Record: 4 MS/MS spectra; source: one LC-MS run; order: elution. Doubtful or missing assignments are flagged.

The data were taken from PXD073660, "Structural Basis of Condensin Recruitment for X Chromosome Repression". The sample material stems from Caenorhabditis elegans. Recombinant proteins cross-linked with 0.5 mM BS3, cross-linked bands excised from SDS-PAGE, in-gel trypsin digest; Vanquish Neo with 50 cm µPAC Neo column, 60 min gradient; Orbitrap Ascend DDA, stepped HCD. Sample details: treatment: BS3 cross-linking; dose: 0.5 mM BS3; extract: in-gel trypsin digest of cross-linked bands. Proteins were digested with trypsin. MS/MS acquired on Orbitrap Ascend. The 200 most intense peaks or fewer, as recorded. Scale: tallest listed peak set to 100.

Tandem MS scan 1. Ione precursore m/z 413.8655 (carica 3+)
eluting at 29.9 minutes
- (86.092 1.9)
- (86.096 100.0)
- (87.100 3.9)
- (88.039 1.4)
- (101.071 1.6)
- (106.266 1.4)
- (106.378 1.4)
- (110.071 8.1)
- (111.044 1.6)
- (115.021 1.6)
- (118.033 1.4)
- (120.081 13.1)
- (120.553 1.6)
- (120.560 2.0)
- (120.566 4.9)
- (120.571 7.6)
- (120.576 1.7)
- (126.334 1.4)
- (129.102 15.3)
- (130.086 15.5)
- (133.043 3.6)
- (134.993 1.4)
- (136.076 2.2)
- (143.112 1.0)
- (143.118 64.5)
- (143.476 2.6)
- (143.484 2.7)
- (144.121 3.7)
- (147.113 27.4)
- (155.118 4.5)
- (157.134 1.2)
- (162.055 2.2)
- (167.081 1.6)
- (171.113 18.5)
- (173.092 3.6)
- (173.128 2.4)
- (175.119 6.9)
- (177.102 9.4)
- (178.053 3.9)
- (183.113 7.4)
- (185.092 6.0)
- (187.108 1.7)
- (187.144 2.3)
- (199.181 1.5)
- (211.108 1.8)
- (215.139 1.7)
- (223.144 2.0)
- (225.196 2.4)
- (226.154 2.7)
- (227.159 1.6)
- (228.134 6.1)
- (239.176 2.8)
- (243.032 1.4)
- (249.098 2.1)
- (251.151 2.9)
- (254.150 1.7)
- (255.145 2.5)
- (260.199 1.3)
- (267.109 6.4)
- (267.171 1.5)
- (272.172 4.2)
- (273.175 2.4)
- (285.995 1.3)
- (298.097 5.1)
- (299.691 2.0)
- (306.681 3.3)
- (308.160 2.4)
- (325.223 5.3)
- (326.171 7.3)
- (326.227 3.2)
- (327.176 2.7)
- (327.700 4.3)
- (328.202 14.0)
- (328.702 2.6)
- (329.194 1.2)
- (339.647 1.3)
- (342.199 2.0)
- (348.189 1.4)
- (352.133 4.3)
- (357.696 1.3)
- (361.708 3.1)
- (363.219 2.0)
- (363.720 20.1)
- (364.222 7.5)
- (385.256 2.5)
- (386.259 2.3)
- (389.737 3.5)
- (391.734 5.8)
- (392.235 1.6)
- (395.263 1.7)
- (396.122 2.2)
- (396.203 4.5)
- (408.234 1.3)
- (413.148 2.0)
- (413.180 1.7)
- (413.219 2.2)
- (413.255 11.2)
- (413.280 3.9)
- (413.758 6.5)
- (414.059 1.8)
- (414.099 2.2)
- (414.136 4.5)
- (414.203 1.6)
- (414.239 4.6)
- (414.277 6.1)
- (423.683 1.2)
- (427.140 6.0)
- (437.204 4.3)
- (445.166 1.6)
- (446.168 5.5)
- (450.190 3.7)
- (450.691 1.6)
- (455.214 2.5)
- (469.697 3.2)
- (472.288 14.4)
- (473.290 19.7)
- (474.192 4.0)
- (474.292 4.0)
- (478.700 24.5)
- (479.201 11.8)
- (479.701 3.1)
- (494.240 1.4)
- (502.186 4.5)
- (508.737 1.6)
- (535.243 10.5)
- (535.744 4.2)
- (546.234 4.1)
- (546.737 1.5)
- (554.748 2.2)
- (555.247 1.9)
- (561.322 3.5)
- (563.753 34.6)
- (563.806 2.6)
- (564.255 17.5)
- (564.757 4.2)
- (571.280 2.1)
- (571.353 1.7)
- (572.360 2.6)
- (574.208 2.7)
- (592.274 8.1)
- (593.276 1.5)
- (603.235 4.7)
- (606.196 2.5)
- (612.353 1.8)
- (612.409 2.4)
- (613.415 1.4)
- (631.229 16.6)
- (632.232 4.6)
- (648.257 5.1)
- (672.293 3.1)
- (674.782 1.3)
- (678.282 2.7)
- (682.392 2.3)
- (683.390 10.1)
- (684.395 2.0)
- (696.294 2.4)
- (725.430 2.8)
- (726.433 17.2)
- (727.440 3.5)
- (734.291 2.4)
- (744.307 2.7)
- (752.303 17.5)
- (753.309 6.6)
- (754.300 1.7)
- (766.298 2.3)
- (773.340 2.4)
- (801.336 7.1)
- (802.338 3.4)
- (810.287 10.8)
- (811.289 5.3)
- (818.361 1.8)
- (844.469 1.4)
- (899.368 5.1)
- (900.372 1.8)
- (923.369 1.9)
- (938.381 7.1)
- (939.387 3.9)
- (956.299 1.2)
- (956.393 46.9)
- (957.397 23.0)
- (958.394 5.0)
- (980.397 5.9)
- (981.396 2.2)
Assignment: not identified

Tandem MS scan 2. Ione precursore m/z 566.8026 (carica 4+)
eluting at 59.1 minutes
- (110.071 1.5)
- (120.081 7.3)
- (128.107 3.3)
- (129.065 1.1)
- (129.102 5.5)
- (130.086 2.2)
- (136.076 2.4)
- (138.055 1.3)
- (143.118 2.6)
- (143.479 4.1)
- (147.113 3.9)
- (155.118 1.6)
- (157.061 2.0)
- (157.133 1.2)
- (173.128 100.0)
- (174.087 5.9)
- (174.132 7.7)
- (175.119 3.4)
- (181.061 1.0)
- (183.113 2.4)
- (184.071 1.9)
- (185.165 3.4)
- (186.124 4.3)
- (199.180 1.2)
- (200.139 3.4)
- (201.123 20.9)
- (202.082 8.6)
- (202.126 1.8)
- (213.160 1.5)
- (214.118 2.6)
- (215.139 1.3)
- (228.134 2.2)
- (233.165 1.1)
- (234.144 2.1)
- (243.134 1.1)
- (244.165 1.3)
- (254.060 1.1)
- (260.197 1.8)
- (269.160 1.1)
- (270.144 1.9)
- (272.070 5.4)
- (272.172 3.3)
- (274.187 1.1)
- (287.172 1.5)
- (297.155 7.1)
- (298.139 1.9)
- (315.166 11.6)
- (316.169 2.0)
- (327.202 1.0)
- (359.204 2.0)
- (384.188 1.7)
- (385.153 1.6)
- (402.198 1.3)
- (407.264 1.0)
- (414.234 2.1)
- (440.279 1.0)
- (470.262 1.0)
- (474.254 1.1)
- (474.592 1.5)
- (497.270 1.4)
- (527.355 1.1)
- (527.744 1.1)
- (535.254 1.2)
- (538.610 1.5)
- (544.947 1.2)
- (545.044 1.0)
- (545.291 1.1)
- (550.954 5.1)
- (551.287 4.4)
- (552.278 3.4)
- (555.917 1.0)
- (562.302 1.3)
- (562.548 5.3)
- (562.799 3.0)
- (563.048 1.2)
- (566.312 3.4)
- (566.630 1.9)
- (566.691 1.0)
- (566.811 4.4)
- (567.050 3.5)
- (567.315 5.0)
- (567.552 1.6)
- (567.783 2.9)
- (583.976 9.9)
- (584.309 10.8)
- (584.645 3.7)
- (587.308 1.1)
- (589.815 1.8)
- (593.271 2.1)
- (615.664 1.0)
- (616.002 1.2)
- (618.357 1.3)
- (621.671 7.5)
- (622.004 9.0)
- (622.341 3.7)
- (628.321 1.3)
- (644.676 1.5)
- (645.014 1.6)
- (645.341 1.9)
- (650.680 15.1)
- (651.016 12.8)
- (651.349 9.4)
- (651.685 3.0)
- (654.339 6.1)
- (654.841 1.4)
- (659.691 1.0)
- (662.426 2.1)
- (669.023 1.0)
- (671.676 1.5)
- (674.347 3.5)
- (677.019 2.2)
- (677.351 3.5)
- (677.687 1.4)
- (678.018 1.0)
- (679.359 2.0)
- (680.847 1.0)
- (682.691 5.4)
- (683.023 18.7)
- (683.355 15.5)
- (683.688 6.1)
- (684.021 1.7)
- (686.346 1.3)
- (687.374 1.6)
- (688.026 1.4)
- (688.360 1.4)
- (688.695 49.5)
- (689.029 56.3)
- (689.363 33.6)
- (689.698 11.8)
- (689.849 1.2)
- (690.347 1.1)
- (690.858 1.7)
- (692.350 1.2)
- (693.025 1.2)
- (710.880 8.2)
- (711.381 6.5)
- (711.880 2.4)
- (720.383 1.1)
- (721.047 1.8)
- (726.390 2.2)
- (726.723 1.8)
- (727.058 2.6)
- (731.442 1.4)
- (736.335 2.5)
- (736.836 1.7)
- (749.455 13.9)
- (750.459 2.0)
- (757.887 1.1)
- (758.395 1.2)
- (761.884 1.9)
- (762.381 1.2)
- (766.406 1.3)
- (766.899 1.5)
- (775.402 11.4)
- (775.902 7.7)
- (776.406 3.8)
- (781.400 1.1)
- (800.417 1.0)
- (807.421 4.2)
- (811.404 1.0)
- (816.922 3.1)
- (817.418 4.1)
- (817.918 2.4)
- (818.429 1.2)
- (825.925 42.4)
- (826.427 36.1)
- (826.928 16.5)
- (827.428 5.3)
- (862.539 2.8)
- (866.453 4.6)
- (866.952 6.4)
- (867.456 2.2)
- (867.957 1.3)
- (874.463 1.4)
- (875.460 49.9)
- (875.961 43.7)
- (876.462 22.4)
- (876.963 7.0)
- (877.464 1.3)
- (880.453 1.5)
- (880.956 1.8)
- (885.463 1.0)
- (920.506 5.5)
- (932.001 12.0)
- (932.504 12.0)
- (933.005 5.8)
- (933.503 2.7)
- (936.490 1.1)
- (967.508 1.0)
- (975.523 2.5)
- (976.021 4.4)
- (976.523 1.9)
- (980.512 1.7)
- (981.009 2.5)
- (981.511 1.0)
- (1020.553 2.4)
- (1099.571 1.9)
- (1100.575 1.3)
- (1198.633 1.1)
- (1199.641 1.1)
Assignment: SLNSIVTELENKRIDW[Trp->Kynurenin]QSK, 0.85
Fragment annotation:
m/z 129.102: y1-H2O
m/z 130.086: y1-NH3
m/z 147.113: y1
m/z 173.128: a2
m/z 174.087: int NS-CO
m/z 174.132: a2 iso1
m/z 183.113: b2-H2O
m/z 184.071: int NS-H2O
m/z 185.165: int IV-CO
m/z 200.139: int LN-CO
m/z 201.123: b2
m/z 202.082: int NS
m/z 202.126: b2 iso1
m/z 213.160: int IV
m/z 215.139: int EL-CO
m/z 228.134: int LN
m/z 234.144: y2
m/z 243.134: int EL
m/z 287.172: a3
m/z 297.155: b3-H2O
m/z 298.139: b3-NH3
m/z 315.166: b3
m/z 316.169: b3 iso1
m/z 384.188: b4-H2O
m/z 402.198: b4
m/z 414.234: int NSIV
m/z 474.254: y11 3+
m/z 474.592: y11 3+ iso1
m/z 497.270: b5-H2O
m/z 535.254: y4-NH3
m/z 545.044: y18 4+
m/z 545.291: y18 4+ iso1
m/z 550.954: y13 3+
m/z 551.287: y13 3+ iso1
m/z 552.278: y4
m/z 562.302: prec-H2O 4+
m/z 562.548: prec-NH3 4+
m/z 562.799: prec-NH3 4+ iso1
m/z 563.048: prec-NH3 4+ iso2
m/z 583.976: y14 3+
m/z 584.309: y14 3+ iso1
m/z 584.645: y14 3+ iso2
m/z 589.815: y9 2+
m/z 621.671: y15 3+
m/z 622.004: y15 3+ iso1
m/z 622.341: y15 3+ iso2
m/z 650.680: y16 3+
m/z 651.016: y16 3+ iso1
m/z 651.349: y16 3+ iso2
m/z 651.685: y16 3+ iso3
m/z 654.339: y10 2+
m/z 654.841: y10 2+ iso1
m/z 688.695: y17 3+
m/z 689.029: y17 3+ iso1
m/z 689.363: y17 3+ iso2
m/z 689.698: y17 3+ iso3
m/z 710.880: y11 2+
m/z 711.381: y11 2+ iso1
m/z 711.880: y11 2+ iso2
m/z 726.390: y18 3+
m/z 726.723: y18 3+ iso1
m/z 727.058: y18 3+ iso2
m/z 775.402: y12 2+
m/z 775.902: y12 2+ iso1
m/z 776.406: y12 2+ iso2
m/z 816.922: y13-H2O 2+
m/z 817.418: y13-NH3 2+
m/z 817.918: y13-NH3 2+ iso1
m/z 825.925: y13 2+
m/z 826.427: y13 2+ iso1
m/z 826.928: y13 2+ iso2
m/z 827.428: y13 2+ iso3
m/z 866.453: y14-H2O 2+
m/z 866.952: y14-NH3 2+
m/z 867.456: y14-NH3 2+ iso1
m/z 867.957: y14-NH3 2+ iso2
m/z 875.460: y14 2+
m/z 875.961: y14 2+ iso1
m/z 876.462: y14 2+ iso2
m/z 876.963: y14 2+ iso3
m/z 932.001: y15 2+
m/z 932.504: y15 2+ iso1
m/z 933.005: y15 2+ iso2
m/z 933.503: y15 2+ iso3
m/z 936.490: y7
m/z 975.523: y16 2+
m/z 976.021: y16 2+ iso1
m/z 976.523: y16 2+ iso2

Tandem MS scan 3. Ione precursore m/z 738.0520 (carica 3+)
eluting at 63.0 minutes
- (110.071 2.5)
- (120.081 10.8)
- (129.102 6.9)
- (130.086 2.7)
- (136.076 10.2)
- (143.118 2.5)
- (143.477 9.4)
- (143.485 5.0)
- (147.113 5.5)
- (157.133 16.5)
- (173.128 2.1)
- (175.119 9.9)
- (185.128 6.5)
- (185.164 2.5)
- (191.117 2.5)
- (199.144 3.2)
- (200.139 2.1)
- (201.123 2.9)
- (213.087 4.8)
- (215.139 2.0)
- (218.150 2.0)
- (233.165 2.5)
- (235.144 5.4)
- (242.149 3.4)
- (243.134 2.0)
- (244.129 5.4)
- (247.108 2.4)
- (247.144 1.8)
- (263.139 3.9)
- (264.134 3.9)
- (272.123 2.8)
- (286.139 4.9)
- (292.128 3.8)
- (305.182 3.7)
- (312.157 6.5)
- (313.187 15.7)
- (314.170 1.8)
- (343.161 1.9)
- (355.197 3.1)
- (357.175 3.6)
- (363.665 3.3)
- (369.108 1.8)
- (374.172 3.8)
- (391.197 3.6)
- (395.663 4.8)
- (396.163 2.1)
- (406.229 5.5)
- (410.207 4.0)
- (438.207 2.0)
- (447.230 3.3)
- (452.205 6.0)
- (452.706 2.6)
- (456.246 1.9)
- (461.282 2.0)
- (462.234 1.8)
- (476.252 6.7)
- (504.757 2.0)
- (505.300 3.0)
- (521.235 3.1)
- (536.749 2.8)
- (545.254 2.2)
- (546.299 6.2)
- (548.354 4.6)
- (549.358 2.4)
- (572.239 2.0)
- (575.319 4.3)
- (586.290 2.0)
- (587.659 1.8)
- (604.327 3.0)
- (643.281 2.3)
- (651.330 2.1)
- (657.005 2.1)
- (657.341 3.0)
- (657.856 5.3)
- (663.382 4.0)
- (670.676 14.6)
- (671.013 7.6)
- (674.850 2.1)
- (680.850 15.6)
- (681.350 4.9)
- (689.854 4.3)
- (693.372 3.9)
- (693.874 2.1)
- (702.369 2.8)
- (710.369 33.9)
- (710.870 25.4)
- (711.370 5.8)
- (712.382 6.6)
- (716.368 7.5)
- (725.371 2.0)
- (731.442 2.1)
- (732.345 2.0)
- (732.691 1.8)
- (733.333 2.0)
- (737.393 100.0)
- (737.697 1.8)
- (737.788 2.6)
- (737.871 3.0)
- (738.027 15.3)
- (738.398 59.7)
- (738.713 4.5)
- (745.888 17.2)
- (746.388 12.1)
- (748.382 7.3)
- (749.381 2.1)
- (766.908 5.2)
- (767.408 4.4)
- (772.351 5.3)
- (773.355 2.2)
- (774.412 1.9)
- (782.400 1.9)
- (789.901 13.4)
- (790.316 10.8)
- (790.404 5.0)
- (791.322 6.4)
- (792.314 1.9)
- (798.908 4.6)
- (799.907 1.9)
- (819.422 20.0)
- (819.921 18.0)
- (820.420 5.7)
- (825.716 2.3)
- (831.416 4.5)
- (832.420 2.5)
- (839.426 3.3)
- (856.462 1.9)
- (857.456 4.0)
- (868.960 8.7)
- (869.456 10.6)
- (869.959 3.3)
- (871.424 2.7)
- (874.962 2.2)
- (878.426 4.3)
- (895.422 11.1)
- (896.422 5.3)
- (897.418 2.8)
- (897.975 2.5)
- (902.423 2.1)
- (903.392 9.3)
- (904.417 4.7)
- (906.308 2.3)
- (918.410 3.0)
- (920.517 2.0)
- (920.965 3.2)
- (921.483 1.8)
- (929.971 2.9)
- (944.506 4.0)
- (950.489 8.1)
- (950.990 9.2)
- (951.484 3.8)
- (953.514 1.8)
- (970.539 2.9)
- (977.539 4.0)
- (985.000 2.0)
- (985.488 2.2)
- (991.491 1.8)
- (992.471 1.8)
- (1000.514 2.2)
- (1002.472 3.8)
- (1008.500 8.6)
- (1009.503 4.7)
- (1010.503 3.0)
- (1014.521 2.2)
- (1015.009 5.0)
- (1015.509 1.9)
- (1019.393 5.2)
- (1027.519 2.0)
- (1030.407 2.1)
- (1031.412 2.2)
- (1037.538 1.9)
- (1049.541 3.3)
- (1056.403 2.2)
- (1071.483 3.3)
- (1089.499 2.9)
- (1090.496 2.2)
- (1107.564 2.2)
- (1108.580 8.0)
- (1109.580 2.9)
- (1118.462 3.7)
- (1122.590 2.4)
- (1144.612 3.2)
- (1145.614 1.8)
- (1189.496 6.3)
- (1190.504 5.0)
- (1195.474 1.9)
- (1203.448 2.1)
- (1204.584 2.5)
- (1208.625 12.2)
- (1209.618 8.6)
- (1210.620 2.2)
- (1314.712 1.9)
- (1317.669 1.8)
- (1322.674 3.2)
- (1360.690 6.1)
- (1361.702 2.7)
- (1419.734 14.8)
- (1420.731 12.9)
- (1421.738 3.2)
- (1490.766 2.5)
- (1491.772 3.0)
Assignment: AIQYVFAPDVMEK[Carbamidomethyl]DFLLR, 0.50; or AIQYVFAPDVME[Carbamidomethyl]KDFLLR, 0.20
Same sequence; the site is what is uncertain.
Fragment annotation under the best match:
m/z 120.081: imm F
m/z 136.076: imm Y
m/z 157.133: a2
m/z 175.119: y1
m/z 185.128: b2
m/z 312.157: int PDV
m/z 313.187: b3
m/z 391.197: int QYV
m/z 410.207: int YVF
m/z 476.252: b4
m/z 548.354: y4
m/z 549.358: y4 iso1
m/z 572.239: int PDVME
m/z 575.319: b5
m/z 604.327: y9 2+
m/z 663.382: y5
m/z 710.369: y11 2+
m/z 710.870: y11 2+ iso1
m/z 711.370: y11 2+ iso2
m/z 745.888: y12 2+
m/z 746.388: y12 2+ iso1
m/z 819.422: y13 2+
m/z 819.921: y13 2+ iso1
m/z 820.420: y13 2+ iso2
m/z 868.960: y14 2+
m/z 869.456: y14 2+ iso1
m/z 869.959: y14 2+ iso2
m/z 950.489: y15 2+
m/z 950.990: y15 2+ iso1
m/z 951.484: y15 2+ iso2
m/z 977.539: y7
m/z 1014.521: y16 2+
m/z 1108.580: y8
m/z 1109.580: y8 iso1
m/z 1322.674: y10
m/z 1419.734: y11
m/z 1420.731: y11 iso1
m/z 1421.738: y11 iso2
m/z 1490.766: y12
m/z 1491.772: y12 iso1

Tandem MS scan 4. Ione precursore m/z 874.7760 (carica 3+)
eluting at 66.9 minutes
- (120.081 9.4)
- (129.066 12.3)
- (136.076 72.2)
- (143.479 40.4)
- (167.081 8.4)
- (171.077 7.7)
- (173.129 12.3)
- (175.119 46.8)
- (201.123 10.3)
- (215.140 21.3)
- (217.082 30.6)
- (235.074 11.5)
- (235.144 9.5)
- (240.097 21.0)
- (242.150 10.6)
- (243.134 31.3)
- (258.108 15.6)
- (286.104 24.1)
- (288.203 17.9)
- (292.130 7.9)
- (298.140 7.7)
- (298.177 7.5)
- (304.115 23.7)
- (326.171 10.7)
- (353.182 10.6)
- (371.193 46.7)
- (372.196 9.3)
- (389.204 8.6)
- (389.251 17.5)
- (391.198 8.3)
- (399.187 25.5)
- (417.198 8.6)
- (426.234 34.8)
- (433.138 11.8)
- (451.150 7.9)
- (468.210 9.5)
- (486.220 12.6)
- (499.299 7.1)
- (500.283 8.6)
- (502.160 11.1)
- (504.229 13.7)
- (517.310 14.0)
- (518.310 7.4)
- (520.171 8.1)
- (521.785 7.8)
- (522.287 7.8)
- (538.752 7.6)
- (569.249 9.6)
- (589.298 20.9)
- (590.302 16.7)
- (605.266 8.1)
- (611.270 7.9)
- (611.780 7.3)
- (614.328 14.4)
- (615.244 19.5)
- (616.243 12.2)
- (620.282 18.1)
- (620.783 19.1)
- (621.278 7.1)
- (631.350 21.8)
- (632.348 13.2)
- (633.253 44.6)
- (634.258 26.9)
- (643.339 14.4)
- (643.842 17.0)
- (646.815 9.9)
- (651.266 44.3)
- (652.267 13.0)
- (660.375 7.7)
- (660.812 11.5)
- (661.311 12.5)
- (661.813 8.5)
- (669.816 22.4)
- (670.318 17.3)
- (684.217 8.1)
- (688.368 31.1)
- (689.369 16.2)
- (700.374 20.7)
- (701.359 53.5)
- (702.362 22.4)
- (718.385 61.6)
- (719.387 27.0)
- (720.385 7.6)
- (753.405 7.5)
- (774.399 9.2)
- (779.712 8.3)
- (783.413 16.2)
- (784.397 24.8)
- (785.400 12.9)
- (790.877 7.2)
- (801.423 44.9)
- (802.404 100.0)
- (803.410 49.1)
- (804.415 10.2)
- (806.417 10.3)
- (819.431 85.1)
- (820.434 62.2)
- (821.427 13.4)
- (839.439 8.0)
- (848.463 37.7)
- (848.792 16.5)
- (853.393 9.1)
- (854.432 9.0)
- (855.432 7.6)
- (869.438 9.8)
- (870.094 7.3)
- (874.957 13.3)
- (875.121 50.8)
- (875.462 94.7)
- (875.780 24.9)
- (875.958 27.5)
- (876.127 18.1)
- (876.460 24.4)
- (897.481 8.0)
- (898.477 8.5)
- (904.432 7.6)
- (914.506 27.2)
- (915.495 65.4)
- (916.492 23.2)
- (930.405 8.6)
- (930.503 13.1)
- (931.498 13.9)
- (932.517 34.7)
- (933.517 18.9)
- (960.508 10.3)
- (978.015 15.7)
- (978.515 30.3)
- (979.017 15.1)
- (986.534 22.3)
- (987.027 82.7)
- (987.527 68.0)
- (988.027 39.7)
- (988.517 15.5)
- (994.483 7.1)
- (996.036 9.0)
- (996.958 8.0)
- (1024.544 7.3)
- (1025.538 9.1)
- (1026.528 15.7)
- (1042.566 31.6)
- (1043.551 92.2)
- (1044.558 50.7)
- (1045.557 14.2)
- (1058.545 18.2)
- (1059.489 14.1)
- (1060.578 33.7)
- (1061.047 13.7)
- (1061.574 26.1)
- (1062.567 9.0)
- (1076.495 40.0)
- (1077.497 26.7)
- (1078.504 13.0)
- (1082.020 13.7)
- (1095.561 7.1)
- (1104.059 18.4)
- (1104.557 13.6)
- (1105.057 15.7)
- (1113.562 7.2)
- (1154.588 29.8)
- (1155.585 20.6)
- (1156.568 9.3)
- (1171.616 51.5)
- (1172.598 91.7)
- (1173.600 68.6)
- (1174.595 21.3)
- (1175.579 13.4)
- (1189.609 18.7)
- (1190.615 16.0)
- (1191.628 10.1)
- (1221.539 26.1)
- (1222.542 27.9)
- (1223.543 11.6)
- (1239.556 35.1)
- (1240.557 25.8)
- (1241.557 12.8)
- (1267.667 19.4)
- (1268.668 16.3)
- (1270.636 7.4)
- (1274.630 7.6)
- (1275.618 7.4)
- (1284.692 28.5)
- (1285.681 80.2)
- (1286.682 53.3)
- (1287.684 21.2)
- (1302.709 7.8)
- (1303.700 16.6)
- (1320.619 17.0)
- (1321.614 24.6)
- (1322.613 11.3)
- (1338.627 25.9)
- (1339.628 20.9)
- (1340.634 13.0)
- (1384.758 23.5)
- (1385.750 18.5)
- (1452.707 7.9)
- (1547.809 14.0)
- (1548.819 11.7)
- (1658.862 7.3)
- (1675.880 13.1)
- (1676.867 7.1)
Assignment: not identified